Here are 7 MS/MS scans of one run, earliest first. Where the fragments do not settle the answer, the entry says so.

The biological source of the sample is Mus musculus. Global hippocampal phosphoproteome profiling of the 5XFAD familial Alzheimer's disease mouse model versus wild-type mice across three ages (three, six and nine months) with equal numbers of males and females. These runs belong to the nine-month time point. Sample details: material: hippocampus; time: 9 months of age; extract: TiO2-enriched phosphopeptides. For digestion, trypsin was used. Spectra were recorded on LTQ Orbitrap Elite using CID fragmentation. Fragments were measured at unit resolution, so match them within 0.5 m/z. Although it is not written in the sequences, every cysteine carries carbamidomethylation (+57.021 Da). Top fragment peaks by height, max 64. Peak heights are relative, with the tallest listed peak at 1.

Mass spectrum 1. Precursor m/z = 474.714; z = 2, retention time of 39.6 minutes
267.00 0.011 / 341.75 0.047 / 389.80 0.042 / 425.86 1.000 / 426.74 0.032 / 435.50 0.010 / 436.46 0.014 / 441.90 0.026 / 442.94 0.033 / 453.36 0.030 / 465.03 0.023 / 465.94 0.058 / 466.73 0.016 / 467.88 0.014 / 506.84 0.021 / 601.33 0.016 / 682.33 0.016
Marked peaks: no assignments
Candidate peptides: not identified

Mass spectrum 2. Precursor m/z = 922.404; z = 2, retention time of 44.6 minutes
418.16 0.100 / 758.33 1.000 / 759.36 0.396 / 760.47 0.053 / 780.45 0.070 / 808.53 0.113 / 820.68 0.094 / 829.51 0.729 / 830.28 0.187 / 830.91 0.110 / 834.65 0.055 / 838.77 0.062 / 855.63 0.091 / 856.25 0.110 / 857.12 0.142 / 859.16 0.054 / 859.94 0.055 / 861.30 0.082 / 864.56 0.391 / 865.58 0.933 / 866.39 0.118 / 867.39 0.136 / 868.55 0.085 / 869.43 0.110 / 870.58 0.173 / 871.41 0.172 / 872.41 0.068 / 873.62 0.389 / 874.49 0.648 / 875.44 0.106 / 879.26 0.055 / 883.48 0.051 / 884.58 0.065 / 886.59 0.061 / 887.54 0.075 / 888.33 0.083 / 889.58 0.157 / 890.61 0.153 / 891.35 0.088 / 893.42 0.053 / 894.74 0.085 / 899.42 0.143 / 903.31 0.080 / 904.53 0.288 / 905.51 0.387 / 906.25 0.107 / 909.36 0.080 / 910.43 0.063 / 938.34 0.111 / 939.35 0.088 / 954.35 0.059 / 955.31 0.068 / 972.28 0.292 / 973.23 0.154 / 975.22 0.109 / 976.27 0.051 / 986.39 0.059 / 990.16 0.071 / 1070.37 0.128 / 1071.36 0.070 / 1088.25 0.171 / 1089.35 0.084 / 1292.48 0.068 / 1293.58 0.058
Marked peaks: y4 418.16; y8 780.45; b9-H3PO4 808.53; y17++ 829.51; y9 867.39; y9 isotope 868.55; precursor-H3PO4++ 873.62; b10-H3PO4 879.26; b9-H2O 888.33; b9 906.25; y10 938.34; y14 1292.48; y14 isotope 1293.58
Candidate peptides:
1. DAPTS[Phospho]PASVASSSSTPSSK 50%
2. DAPT[Phospho]SPASVASSSSTPSSK 10%
3. DAPTSPAS[Phospho]VASSSSTPSSK 10%
The doubt is over which residue is modified.

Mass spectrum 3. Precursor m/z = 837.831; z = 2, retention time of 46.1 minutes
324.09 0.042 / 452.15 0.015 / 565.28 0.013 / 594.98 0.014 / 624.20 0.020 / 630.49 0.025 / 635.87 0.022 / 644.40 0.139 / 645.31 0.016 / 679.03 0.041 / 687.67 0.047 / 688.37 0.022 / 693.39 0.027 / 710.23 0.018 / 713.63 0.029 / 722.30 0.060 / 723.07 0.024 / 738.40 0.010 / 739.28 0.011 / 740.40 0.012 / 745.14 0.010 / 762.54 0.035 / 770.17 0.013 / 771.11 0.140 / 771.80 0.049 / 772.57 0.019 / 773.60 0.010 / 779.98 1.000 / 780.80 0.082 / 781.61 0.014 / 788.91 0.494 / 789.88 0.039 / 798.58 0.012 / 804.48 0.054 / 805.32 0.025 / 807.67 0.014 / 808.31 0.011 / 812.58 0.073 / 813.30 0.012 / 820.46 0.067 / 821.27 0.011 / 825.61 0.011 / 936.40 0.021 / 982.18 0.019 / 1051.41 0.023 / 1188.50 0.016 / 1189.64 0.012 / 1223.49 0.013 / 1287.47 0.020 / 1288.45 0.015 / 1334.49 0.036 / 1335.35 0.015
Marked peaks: no assignments
Candidate peptides: not identified

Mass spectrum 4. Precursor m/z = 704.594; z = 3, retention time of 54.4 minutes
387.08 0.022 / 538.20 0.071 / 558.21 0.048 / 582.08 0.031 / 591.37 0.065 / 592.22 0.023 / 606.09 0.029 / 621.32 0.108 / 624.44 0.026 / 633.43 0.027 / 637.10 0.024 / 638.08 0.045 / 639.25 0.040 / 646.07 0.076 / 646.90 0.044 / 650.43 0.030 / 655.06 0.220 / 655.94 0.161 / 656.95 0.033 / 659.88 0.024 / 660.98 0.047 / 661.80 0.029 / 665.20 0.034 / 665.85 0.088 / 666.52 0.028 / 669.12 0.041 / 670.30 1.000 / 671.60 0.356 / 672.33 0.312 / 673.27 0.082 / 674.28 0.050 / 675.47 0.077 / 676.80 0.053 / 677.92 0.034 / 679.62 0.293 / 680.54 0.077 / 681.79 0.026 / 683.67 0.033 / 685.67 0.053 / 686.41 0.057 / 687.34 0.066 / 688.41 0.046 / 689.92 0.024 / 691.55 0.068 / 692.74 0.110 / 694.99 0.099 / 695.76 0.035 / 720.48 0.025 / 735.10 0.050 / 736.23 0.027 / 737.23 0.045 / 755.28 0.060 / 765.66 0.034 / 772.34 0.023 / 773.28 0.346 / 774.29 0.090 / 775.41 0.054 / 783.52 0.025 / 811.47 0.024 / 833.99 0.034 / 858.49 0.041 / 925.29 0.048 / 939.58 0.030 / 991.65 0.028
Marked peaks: no assignments
Candidate peptides: no confident match

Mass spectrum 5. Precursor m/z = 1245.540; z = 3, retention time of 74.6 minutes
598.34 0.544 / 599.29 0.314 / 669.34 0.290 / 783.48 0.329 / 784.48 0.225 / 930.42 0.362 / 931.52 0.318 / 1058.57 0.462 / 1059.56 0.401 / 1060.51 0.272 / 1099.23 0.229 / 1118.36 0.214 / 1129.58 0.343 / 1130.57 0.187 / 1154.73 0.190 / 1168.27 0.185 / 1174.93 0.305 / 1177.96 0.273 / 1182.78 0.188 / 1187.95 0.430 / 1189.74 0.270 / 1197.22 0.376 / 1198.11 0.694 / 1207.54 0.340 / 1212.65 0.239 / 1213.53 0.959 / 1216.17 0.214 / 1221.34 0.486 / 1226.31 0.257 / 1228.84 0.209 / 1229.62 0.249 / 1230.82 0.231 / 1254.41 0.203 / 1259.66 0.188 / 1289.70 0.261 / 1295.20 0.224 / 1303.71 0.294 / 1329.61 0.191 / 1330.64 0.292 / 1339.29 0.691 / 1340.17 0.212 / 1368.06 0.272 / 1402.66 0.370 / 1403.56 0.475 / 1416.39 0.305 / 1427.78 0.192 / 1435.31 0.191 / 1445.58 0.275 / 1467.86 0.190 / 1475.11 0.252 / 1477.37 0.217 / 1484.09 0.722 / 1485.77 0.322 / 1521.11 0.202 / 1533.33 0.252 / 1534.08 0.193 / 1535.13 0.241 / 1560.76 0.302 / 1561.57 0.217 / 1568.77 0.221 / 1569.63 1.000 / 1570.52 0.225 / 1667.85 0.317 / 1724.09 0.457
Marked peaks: no assignments
Candidate peptides: not identified

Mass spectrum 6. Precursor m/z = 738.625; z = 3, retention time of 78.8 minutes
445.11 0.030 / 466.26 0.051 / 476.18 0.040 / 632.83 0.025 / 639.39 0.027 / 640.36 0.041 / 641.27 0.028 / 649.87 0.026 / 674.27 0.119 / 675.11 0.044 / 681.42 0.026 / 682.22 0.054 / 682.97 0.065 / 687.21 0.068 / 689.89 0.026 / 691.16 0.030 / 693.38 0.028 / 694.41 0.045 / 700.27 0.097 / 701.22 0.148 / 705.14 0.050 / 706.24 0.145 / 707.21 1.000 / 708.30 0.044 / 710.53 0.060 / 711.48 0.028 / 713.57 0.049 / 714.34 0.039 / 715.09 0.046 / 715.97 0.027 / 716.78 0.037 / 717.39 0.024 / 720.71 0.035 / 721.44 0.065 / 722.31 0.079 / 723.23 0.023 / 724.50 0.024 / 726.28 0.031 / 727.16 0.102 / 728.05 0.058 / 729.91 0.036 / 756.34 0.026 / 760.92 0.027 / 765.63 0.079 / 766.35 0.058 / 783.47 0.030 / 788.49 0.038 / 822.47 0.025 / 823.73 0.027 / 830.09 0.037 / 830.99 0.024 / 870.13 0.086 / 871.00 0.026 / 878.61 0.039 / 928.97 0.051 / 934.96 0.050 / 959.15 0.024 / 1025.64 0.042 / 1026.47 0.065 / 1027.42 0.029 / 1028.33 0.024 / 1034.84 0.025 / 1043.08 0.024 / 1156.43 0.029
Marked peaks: no assignments
Candidate peptides: no confident match

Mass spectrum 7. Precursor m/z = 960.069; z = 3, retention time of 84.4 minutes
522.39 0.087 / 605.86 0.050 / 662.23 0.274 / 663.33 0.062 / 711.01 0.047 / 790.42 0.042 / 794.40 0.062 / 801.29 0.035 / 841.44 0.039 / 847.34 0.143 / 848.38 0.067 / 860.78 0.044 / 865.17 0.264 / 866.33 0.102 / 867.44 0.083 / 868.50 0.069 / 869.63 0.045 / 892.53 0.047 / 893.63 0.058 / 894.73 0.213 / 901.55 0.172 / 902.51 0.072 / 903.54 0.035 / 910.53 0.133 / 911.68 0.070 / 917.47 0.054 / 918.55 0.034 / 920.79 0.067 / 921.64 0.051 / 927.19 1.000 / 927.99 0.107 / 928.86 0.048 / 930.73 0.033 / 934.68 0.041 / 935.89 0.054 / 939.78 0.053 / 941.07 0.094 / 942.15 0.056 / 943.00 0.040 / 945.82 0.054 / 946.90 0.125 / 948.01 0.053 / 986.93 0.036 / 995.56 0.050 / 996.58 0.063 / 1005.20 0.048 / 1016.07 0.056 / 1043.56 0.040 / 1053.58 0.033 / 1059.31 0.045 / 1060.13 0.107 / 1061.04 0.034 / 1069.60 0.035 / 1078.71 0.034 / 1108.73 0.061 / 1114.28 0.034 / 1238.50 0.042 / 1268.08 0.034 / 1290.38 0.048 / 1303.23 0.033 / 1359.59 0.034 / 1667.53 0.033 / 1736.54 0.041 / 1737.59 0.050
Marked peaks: no assignments
Candidate peptides: no peptide assigned